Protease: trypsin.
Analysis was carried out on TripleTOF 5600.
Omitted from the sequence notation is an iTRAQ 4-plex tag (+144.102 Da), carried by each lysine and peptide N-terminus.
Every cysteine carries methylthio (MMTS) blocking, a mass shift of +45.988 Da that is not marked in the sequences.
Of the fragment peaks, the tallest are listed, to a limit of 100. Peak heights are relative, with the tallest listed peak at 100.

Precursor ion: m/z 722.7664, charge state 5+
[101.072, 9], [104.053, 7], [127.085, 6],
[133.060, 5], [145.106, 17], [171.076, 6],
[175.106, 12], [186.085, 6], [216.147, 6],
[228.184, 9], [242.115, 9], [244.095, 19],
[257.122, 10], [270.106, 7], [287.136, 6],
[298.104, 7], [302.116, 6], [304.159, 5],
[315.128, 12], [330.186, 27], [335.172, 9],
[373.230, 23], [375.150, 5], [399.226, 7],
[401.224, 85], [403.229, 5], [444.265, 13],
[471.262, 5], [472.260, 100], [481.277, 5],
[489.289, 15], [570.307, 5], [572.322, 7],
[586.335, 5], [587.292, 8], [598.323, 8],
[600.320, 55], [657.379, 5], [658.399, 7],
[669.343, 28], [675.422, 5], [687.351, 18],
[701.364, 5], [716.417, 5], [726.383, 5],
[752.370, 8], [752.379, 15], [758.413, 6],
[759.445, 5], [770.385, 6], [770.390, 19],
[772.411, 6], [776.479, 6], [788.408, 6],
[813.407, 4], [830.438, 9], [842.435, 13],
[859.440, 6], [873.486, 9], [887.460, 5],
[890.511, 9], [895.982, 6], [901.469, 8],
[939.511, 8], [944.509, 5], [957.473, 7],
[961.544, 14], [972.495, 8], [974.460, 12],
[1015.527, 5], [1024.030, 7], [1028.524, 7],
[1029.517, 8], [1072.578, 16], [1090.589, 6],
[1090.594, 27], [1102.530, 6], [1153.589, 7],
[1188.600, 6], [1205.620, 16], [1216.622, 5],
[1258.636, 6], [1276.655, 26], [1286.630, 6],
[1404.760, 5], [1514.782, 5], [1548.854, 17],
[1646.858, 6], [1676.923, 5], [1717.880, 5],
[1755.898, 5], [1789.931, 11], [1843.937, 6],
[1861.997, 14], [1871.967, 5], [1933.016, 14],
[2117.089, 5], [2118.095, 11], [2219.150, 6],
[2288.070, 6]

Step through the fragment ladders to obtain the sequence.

The neutral mass calculated from the precursor m/z 722.7664 and charge 5+ is 3608.796 Da.

Stepping through the y ions from the C-terminus, beginning from water plus a proton (19.018):
y2 304.159: +285.141 = a gap that fits E + R, or V + W (order open)
y3 403.229: +99.070 = V
y4 675.422: +272.193 = K(+144.10)
y5 776.479: +101.057 = T
y6 890.511: +114.032 = N
y7 961.544: +71.033 = A
y8 1090.594: +129.050 = E
y9 1205.620: +115.026 = D
y10 1276.655: +71.035 = A
y11 1548.854: +272.199 = K(+144.10)
y12 1676.923: +128.069 = Q
y14 1861.997: +185.074 = a gap that fits A + N, or G + Q (order open)
y15 1933.016: +71.019 = A
y17 2118.095: +185.079 = a gap that fits A + N, or G + Q (order open)
y18 2219.150: +101.055 = T
Whole peptide (MH+) minus the last y ion: 1390.65 = residues not identified by this step

Reading from the N-terminal end, the b series starts at a proton (1.007):
b1 216.147: +215.140 = A with the terminal +144.10
b2 330.186: +114.039 = N
b3 401.224: +71.038 = A
b4 472.260: +71.036 = A
b5 600.320: +128.060 = Q
b6 687.351: +87.031 = S
b7 788.408: +101.057 = T
b8 859.440: +71.032 = A
b9 974.460: +115.020 = D
b10 1102.530: +128.070 = Q

Across the two ladders, b 1102.530 to the complement of y 2219.150: 289.13 = residues not identified by this step

These steps get as far as ANAAQSTADQ[289.13]T[185.079]A[185.074]QKADEANTKV[285.141], leaving the gaps open.

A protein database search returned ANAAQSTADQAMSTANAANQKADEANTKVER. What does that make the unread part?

289.13: AMS, 289.110 by calculation
185.079: AN, 185.080 by calculation
185.074: AN, 185.080 by calculation
285.141: ER, 285.144 by calculation
The whole peptide comes to 3608.781 Da, against 3608.796 measured.

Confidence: secure
Fragment matches: 304.16 = y2 +ER; 403.23 = y3 +V; 675.42 = y4 +K; 776.48 = y5 +T; 890.51 = y6 +N; 961.54 = y7 +A; 481.28 = y7^2; 1090.59 = y8 +E; 1205.62 = y9 +D; 1276.66 = y10 +A; 1548.85 = y11 +K; 1676.92 = y12 +Q; 895.98 = y13^2 +N; 1862.00 = y14 +A; 1933.02 = y15 +A; 1024.03 = y16^2 +N; 2118.10 = y17 +A; 2219.15 = y18 +T; 1153.59 = y19^2 +S; 216.15 = b1 +A; 330.19 = b2 +N; 401.22 = b3 +A; 472.26 = b4 +A; 600.32 = b5 +Q; 687.35 = b6 +S; 788.41 = b7 +T; 859.44 = b8 +A; 974.46 = b9 +D; 1102.53 = b10 +Q; 287.14 = y2-NH3; 658.40 = y4-NH3; 759.45 = y5-NH3; 873.49 = y6-NH3; 944.51 = y7-NH3; 1072.58 = y8-H2O; 1188.60 = y9-NH3; 1258.64 = y10-H2O; 830.44 = y12-NH3^2; 887.46 = y13-NH3^2; 1015.53 = y16-NH3^2; 669.34 = b6-H2O; 770.39 = b7-H2O; 373.23 = a3; 444.27 = a4; 572.32 = a5; 186.09 = int(NA); 257.12 = int(NAA); 315.13 = int(ADQ); 375.15 = int(STAD); 104.05 = immonium M